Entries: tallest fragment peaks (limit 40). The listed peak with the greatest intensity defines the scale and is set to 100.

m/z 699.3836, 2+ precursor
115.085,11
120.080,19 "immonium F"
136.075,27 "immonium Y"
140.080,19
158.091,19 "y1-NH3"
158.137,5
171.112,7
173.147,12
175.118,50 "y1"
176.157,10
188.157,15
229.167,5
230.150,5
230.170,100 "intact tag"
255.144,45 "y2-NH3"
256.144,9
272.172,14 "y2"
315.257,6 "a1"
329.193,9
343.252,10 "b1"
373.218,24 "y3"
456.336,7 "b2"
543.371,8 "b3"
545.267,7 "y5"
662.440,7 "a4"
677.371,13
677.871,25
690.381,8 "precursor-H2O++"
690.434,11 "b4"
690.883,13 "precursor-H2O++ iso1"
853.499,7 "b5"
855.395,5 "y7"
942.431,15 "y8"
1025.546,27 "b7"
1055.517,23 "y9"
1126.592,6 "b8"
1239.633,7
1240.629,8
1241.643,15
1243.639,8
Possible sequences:
#1 (+229.16)-ILSFYGDTPR 0.99
Error: -1.9 ppm
Explained intensity: 71%
Backbone bonds with an ion: 8 of 9
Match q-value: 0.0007
Order not fixed by the main ion series: G6-D7

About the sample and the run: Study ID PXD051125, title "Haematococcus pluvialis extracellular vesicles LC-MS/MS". Conditions of this sample: organism: Haematococcus pluvialis; material: extracellular vesicles from culture medium; treatment: high light (350 µmol/m2/s) and sodium acetate (45 mM) stress; extract: exosome protein extraction kit, tryptic peptides; method: TMT labelling, HPLC fractionation, LC-MS/MS. Proteins were cut into peptides with trypsin.